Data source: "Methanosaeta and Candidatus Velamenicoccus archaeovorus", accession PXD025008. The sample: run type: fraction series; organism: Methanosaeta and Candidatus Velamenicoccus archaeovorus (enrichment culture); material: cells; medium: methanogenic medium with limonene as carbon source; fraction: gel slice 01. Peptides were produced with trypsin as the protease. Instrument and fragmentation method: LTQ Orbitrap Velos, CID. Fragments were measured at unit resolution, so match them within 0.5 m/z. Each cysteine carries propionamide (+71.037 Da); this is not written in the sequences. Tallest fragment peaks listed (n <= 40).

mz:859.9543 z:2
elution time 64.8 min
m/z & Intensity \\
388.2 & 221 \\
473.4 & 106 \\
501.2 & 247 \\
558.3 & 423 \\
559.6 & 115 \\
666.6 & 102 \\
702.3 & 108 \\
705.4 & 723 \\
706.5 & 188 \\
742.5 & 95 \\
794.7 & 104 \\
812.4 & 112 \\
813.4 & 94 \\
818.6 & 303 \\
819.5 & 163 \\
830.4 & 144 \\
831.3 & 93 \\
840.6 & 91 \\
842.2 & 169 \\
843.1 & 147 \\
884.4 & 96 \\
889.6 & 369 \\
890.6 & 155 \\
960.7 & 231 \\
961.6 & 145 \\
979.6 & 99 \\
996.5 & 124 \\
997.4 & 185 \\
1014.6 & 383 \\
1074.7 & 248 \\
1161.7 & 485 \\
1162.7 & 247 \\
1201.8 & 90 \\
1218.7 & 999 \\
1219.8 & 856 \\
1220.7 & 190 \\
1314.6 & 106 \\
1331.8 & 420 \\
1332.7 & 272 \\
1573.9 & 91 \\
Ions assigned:
705.4,y6
818.6,y7
889.6,y8
960.7,y9
1074.7,y10
1161.7,y11
1218.7,y12
1331.8,y13
666.6,y13^2+
388.2,b5
501.2,b6
830.4,b10
1014.6,b12
812.4,b10-18
884.4,b11-17
996.5,b12-18
997.4,b12-17
1314.6,b15-17
473.4,a6
558.3,y5 or b7
706.5,y6 isotope
819.5,y7 isotope
831.3,b10 isotope
890.6,y8 isotope
961.6,y9 isotope
1162.7,y11 isotope
1219.8,y12 isotope
1332.7,y13 isotope
Matches:
1) GGSDAIGSNAAIFGILQK [99%]
Molecular formula: C75H123N21O25
Intensity explained: 85%
Cleavages seen: 8 of 17
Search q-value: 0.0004
Order not shown by the fragments: G1-A5, F13-K18